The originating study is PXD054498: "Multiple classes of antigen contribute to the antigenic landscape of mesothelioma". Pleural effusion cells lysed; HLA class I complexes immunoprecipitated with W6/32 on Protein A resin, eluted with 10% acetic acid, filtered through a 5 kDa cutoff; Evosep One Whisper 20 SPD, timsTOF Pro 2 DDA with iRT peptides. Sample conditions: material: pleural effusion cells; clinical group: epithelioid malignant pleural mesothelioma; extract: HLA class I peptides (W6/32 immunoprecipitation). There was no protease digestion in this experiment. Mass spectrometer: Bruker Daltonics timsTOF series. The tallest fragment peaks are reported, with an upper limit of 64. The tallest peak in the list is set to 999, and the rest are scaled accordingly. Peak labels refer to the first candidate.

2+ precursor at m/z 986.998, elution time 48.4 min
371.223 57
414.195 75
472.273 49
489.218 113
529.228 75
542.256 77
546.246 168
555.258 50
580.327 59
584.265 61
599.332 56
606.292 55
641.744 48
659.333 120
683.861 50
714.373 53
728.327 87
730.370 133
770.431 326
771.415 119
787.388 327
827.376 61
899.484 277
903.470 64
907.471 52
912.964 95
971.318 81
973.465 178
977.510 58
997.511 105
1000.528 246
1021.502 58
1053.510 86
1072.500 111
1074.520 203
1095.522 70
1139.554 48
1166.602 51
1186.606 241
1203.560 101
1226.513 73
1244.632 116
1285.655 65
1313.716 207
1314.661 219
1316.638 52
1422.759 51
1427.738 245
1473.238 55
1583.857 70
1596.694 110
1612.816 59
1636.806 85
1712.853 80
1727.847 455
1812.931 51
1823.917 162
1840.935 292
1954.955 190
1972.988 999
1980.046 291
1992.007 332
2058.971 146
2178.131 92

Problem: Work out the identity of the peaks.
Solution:
371.223 b3
414.195 int LGQD
472.273 b4
489.218 y4
529.228 y5-NH3
546.246 y5
659.333 y6
714.373 b13²⁺
730.370 y7
770.431 b7
787.388 y8
899.484 b8
973.465 y9
1000.528 b9
1074.520 y10
1186.606 b10
1203.560 y11
1314.661 b12
1316.638 y12
1427.738 b13
1612.816 b15
1727.847 b16
1812.931 a17
1823.917 b17-NH3
1840.935 b17
1972.988 precursor

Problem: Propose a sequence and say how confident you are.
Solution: KEITNALETWGALGQDIN
Reliability: 0.99